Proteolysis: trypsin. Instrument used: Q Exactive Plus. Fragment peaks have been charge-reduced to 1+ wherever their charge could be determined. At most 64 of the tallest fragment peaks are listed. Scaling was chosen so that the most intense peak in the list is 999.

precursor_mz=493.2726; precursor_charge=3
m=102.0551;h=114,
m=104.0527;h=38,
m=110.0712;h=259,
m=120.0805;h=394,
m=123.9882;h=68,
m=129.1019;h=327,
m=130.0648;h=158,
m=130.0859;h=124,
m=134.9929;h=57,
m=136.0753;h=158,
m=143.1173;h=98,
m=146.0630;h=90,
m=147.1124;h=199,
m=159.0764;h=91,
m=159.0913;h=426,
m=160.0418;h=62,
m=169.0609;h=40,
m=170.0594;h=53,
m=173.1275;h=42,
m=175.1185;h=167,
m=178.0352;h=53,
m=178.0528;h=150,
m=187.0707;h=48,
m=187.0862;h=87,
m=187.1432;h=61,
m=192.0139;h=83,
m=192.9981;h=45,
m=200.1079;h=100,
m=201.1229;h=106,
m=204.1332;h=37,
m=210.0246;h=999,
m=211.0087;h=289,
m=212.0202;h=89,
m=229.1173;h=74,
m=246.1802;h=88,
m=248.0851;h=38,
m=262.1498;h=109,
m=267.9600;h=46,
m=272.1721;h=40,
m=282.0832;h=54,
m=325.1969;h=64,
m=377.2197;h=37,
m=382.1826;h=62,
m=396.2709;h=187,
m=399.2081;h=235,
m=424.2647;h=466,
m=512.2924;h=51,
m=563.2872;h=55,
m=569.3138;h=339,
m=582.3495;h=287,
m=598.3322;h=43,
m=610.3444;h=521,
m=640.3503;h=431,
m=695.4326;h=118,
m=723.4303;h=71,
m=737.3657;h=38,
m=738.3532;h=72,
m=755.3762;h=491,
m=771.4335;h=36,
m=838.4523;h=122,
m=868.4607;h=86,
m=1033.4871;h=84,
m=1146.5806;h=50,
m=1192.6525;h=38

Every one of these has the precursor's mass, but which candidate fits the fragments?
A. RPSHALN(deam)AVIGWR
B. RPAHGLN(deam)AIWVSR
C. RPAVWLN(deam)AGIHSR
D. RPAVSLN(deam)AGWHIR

Select C (RPAVWLN(deam)AGIHSR). For the b and y ions, the match counts are 2 for A, 3 for B, 14 for C and 3 for D.

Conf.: confident
Fragment ions:
610.34,b(5)+
755.38,y(7)+
424.26,b(4)+
640.35,y(6)+
159.09,imm W
569.31,y(5)+
582.35,a(5)+
110.07,imm H
399.21,y(3)+
396.27,a(4)+
175.12,y(1)+
838.45,b(7)+
695.43,a(6)+
262.15,y(2)+
201.12,int LN(deam)-CO
200.11,y(3)++
159.08,int N(deam)A-CO
868.46,y(8)+
229.12,int LN(deam)
738.35,y(7)-NH3+
723.43,b(6)+
325.20,b(3)+
382.18,y(3)-NH3+
512.29,y(4)+
187.07,int N(deam)A
737.37,y(7)-H2O+